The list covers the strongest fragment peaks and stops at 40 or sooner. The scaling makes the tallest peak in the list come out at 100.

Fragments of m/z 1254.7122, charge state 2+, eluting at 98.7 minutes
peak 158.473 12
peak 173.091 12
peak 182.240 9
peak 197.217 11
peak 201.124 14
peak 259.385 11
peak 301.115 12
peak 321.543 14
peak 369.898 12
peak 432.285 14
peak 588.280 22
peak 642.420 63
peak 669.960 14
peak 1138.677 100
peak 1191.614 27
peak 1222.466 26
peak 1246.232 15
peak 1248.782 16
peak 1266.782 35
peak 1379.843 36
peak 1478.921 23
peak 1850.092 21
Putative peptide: TAAC[Carbamidomethyl]LAAGNTVVIKPAQVTPLTALK
Confidence: 90%
Close rivals: none
PTMs: carbamidomethylation on C4 | Chemical formula: C111H194N30O33S | Theoretical neutral mass: 2507.4145 Da | Precursor mass error: -1.9 ppm | Intensity explained: 68% | Cleavages seen: 9 of 24 | From protein: Cytosolic 10-formyltetrahydrofolate dehydrogenase (ALDH1L1, O75891) | Position in protein: 584-608 | Taxon: Homo sapiens | Stretches of unproven order: T1-A2, A3-A6, G8-V11, P15-T19, P20-L21, T22-K25
Peak labels:
- y4+, 432.285
- y6+, 642.420
- y11+, 1138.677
- y12+, 1266.782
- y13+, 1379.843
- y14+, 1478.921
- y18+, 1850.092
- b2+, 173.091
- b6+, 588.280
- y12-H2O+, 1248.782
- TV internal, 201.124

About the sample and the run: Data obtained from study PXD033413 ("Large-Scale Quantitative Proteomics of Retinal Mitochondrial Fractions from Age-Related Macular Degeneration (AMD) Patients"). The material is from Homo sapiens. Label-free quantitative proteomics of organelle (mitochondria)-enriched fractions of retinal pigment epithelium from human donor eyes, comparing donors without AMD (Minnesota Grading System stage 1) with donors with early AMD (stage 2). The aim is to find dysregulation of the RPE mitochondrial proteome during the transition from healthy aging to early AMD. Sample conditions: material: retinal pigment epithelium, organelle-enriched fraction; clinical group: early AMD (Minnesota Grading System stage 2). The protein sample was treated with trypsin for digestion. Measurements were performed with Orbitrap Fusion Lumos as the instrument.